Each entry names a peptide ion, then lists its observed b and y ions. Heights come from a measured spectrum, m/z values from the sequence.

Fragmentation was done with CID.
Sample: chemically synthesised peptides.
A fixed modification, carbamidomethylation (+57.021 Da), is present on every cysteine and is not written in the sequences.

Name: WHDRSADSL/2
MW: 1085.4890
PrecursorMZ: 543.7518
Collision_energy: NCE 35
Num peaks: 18
219.134 8 y2+
324.146 54 b2+
324.669 8 y6++
334.161 5 y3+
341.656 3 b5++
377.175 5 b6++
434.688 59 b7++
439.172 10 b3+
450.712 64 y8++
478.204 100 b8++
595.274 5 b4+
648.331 15 y6+
682.306 5 b5+
753.343 10 b6+
763.358 82 y7+
868.370 18 b7+
900.417 10 y8+
955.402 5 b8+

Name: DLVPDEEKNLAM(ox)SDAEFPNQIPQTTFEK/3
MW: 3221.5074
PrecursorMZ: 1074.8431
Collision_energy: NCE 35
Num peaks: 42
423.224 3 y3+
524.271 2 y4+
625.319 3 y5+
651.838 18 y11++
725.372 16 y12++
753.378 1 y6+
787.356 3 b14++
789.894 2 y13++
798.352 1 b7+
822.875 3 b15++
825.412 2 y14++
850.430 100 y7+
887.396 13 b16++
926.447 2 b8+
960.930 25 b17++
963.515 14 y8+
999.959 3 y17++
1009.457 3 b18++
1035.478 3 y18++
1040.490 2 b9+
1091.573 2 y9+
1130.507 13 b20++
1149.041 1 y20++
1153.573 3 b10+
1187.049 86 b21++
1205.616 3 y10+
1224.611 4 b11+
1299.605 2 b23++
1302.669 44 y11+
1371.646 3 b12+
1399.645 1 y24++
1400.653 4 b25++
1448.171 8 y25++
1449.737 8 y12+
1458.678 2 b13+
1474.187 1 b26++
1538.708 2 b27++
1573.705 2 b14+
1578.780 1 y13+
1644.742 2 b15+
1773.785 5 b16+
1920.853 7 b17+

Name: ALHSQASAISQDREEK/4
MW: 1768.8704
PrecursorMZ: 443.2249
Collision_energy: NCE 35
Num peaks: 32
147.113 2 y1+
185.128 3 b2+
269.143 3 b5++
276.155 8 y2+
281.153 2 y4++
304.661 9 b6++
322.187 2 b3+
335.505 14 y8+++
348.177 16 b7++
359.184 6 y9+++
383.696 12 b8++
388.195 21 y10+++
402.696 4 y6++
409.219 2 b4+
411.874 6 y11+++
446.212 5 y7++
455.901 3 b13+++
483.754 3 b10++
498.915 4 b14+++
502.754 58 y8++
529.257 11 y14+++
537.278 7 b5+
538.273 100 y9++
547.783 2 b11++
561.299 5 y4+
566.952 4 y15+++
581.789 86 y10++
608.315 17 b6+
617.307 18 y11++
676.326 1 y5+
695.347 4 b7+
766.384 7 b8+

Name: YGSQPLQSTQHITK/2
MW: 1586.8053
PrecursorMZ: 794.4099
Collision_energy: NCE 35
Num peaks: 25
248.160 2 y2+
308.124 2 b3+
361.245 3 y3+
436.183 8 b4+
498.303 7 y4+
576.822 13 y10++
614.291 2 b11++
626.362 3 y5+
640.852 4 y11++
646.320 4 b6+
684.367 9 y12++
712.878 9 y13++
721.357 4 b13++
727.410 8 y6+
774.378 7 b7+
814.442 25 y7+
861.410 4 b8+
942.500 12 y8+
962.458 1 b9+
1055.584 6 y9+
1090.516 3 b10+
1152.637 100 y10+
1227.575 5 b11+
1340.659 13 b12+
1441.707 2 b13+